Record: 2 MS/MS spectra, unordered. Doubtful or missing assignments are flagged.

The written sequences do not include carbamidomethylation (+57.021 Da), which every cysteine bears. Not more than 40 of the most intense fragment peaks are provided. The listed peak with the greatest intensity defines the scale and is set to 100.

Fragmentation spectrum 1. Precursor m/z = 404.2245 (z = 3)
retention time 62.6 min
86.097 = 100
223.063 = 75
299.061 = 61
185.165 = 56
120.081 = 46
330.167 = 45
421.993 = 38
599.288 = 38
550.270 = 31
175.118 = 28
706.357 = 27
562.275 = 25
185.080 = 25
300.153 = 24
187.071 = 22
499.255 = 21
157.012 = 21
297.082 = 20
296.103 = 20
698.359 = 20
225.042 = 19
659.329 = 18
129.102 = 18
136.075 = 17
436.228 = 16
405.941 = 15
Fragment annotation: none made
Proposed sequence: unknown
Precursor neutral mass: 1209.652 Da

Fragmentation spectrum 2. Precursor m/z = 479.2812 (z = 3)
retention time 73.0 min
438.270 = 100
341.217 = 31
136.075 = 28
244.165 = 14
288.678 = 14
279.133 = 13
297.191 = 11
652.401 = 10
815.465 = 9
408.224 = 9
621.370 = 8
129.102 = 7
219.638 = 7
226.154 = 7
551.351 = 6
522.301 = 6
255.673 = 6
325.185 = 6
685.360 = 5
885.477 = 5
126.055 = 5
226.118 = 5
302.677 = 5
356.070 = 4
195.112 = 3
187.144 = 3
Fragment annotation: none made
Proposed sequence: no reliable match
Precursor neutral mass: 1434.822 Da

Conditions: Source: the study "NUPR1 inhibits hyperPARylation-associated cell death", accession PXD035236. This one is from Homo sapiens. The study identifies proteins that bind the stress protein NUPR1 in pancreatic cancer MiaPaCa-2 cells. Flag- or GFP-tagged NUPR1, or control constructs, were immunoprecipitated with anti-Flag or GFP-Trap beads from cells grown normally or under 24 h glucose starvation. Eluates were analysed by LC-MS/MS. The proteins had been digested by trypsin. How were the spectra acquired? On Q Exactive Plus, using HCD.